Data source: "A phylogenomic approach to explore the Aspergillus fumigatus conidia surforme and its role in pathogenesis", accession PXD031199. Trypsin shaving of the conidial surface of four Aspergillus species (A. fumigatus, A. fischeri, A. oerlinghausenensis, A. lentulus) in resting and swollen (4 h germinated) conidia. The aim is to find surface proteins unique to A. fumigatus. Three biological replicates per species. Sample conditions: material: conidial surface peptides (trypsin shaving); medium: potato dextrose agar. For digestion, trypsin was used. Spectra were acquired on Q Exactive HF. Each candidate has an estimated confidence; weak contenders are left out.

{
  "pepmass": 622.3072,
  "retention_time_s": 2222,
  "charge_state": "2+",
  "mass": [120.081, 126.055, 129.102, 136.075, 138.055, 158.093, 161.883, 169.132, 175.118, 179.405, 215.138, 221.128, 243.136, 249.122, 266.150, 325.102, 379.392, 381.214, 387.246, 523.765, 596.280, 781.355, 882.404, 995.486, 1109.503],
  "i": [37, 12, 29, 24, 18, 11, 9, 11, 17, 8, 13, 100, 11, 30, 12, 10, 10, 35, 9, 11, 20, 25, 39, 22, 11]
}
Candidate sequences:
1. TFITGQGSNYR (confidence 99%)
Chemical formula: C54H82N16O18; Calculated monoisotopic mass: 1242.5993 Da; Precursor mass error: +0.4 ppm; Backbone bonds with an ion: 5 of 10; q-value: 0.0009; Observed mass: 1242.600 Da; Stretches of unproven order: T1-F2, G5-Q6, G7-Y10
Fragment ions:
* 175.118 = y1
* 596.280 = y5
* 781.355 = y7
* 882.404 = y8
* 995.486 = y9
* 249.122 = b2
* 158.093 = y1-NH3
* 221.128 = a2
* 215.138 = IT internal
* 120.081 = imm F
* 136.075 = imm Y